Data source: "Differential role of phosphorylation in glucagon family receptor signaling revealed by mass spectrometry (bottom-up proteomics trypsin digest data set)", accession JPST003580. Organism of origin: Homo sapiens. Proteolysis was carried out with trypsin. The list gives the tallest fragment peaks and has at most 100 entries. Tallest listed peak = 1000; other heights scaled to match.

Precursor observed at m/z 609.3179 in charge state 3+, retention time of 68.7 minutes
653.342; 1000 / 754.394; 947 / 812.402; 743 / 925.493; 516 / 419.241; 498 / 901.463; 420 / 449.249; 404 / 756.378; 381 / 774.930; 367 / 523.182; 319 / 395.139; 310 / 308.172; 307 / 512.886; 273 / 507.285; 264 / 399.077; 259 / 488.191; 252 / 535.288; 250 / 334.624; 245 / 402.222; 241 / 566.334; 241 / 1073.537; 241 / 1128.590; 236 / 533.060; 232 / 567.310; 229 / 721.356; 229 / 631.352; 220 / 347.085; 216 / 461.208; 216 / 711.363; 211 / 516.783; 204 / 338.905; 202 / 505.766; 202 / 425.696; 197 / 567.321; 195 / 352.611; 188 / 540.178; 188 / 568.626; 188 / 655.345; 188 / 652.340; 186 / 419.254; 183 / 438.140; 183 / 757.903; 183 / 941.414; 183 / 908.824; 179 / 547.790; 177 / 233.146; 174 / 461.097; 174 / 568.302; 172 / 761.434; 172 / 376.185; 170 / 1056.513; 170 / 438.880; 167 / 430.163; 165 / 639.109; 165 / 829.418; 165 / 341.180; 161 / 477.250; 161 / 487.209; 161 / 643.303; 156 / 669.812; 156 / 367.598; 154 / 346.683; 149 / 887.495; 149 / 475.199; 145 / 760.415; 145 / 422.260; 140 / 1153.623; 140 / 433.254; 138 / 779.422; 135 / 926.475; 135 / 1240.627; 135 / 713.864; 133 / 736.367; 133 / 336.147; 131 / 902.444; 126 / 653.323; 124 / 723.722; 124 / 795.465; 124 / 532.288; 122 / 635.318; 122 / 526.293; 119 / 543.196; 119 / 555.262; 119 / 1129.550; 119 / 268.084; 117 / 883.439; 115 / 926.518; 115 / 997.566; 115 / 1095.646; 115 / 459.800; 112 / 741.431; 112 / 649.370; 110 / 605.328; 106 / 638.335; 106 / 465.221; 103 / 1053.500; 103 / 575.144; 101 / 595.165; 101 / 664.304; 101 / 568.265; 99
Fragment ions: y5 653.342, y6 754.394, b6 812.402, b7 925.493, y3 419.241, y7 901.463, y12²⁺ 774.930, y3-NH3 402.222, y9 1128.590, y6-H2O 736.367, y7-H2O 883.439
Peptide matches: {"NYIH(+57.02)INLFTSFMLR": "about even, 45%", "(+57.02)-NYIHINLFTSFMLR": "less likely, 30%"}
Observed mass: 1824.932 Da